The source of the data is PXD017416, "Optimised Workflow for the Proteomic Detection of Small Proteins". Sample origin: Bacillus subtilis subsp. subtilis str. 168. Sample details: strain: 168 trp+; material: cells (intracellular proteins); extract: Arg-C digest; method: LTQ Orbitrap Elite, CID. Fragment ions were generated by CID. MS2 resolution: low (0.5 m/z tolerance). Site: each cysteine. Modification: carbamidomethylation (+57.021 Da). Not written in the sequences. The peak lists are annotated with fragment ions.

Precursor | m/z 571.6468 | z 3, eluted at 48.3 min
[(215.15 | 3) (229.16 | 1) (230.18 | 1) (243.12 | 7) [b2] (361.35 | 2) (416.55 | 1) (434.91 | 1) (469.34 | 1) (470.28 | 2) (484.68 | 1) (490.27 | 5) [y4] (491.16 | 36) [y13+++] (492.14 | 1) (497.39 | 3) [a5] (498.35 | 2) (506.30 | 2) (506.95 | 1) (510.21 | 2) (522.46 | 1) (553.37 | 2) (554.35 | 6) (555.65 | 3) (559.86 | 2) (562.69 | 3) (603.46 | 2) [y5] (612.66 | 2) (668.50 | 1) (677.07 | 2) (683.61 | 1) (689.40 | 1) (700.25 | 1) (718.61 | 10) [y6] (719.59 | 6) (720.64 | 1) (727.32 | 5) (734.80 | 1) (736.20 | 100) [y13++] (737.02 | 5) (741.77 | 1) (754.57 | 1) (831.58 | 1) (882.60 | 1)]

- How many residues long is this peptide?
  Length: 15 residues.

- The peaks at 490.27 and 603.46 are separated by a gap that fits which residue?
  The observed gap, 113.19, agrees with the residue mass of leucine or isoleucine (L/I), 113.08.

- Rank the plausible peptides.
  LEPGKMLLIDLEEGR
Est. probability: 99%

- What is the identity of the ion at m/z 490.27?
  The peak at m/z 490.27 is assigned to y4, which represents the last 4 residues (EEGR), charge 1+.

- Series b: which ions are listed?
  b2.

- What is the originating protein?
  Glutamate synthase [NADPH] large chain (gltA, P39812), residues 404 to 418.